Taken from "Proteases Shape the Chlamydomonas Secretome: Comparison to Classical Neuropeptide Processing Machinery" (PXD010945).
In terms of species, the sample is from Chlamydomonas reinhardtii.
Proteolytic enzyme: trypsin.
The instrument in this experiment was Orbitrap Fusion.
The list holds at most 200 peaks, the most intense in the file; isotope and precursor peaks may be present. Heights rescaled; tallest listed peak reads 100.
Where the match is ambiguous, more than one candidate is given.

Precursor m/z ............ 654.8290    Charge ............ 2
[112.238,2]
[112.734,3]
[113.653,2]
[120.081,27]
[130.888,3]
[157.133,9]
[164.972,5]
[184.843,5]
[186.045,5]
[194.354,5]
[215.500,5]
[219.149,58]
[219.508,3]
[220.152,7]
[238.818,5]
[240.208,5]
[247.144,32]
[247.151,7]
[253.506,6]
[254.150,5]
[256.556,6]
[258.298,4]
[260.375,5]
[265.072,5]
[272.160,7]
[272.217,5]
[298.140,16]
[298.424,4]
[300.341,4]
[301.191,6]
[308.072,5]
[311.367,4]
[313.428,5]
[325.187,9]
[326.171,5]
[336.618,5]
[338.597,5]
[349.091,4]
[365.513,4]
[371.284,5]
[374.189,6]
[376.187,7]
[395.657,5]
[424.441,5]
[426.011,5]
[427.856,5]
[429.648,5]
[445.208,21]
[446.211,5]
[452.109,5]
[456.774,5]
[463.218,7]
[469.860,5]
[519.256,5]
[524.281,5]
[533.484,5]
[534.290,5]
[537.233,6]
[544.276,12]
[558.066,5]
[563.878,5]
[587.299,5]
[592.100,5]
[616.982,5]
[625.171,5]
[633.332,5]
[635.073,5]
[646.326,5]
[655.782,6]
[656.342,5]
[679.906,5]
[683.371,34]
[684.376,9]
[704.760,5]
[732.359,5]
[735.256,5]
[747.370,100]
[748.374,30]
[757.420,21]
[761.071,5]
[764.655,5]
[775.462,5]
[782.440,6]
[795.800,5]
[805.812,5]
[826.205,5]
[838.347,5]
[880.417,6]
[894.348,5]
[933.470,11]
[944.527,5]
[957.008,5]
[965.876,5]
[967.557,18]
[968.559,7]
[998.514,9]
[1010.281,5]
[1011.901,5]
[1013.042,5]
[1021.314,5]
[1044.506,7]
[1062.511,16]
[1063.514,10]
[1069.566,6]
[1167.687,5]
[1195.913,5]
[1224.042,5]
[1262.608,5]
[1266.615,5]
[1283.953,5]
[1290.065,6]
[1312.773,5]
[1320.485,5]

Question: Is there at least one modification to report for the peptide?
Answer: Yes, it has oxidation on M9.

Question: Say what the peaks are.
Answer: 537.233 -> y4+, 747.370 -> y6+ +PL, 374.189 -> y6++, 933.470 -> y8+ +SV, 1062.511 -> y9+ +E, 247.144 -> b2+ +FV, 376.187 -> b3+ +E, 463.218 -> b4+ +S, 683.371 -> y6-CH4SO+, 782.440 -> y7-CH4SO+, 998.514 -> y9-CH4SO+, 1044.506 -> y9-H2O+, 445.208 -> b4-H2O+, 544.276 -> b5-H2O+, 219.149 -> a2+, 325.187 -> int(PLN), 120.081 -> imm F, 220.152 -> a2+ 13C, 446.211 -> b4-H2O+ 13C, 684.376 -> y6-CH4SO+ 13C, 748.374 -> y6+ 13C, 1063.514 -> y9+ 13C

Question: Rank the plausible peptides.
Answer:
1) FVESVPLNM[+15.9949]EK, 0.99

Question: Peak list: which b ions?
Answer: b2, b3 and b4.

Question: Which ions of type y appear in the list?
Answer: y4, y6, y8 and y9.

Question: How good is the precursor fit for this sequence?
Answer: The calculated m/z is 654.8288, so the error is +0.2 ppm.

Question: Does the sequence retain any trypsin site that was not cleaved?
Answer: None.